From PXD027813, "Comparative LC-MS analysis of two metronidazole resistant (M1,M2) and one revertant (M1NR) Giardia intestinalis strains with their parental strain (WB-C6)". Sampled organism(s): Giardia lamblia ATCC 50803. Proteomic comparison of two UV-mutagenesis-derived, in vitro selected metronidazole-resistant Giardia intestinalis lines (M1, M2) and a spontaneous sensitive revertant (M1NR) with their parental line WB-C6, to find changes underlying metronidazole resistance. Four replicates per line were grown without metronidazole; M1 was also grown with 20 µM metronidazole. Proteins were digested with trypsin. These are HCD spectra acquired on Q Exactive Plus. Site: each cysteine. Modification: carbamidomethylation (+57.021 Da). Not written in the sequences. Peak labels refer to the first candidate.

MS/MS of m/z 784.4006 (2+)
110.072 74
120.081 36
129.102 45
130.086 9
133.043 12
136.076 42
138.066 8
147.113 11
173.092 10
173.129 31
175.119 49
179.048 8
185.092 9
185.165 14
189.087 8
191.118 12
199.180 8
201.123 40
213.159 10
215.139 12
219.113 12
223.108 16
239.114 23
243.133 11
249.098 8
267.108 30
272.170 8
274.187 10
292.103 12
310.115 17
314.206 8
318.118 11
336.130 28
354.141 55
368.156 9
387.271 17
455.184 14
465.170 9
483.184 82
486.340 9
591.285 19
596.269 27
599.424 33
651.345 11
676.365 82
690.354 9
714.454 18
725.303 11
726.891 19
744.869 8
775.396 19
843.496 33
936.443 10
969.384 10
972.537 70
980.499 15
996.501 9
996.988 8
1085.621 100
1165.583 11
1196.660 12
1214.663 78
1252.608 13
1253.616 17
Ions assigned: 175.119 is y1 +R | 274.187 is y2 +V | 387.271 is y3 +L | 486.340 is y4 +V | 599.424 is y5 +L | 714.454 is y6 +D | 843.496 is y7 +E | 972.537 is y8 +E | 1085.621 is y9 +L | 1214.663 is y10 +E | 676.365 is y11(2+) +H | 726.891 is y12(2+) +T | 354.141 is b3 +DTH | 483.184 is b4 +E | 596.269 is b5 +L | 969.384 is b8 +EED | 1196.660 is y10-18 | 336.130 is b3-18 | 465.170 is b4-18 | 189.087 is a2 | 775.396 is precursor-18(2+) | 185.165 is internal LV-28 | 213.159 is internal LV | 215.139 is internal EL-28 | 239.114 is internal TH | 243.133 is internal EL | 249.098 is internal HE-18 | 267.108 is internal HE | 368.156 is internal THE | 110.072 is imm. H
Top hit: DTHELEEDLVLVR 99%
Modified residues: none | Formula: C67H110N18O25 | Mass error: -1.5 ppm | Matched intensity: 65% | Precursor neutral mass: 1566.787 Da | Order not fixed by the main ion series: none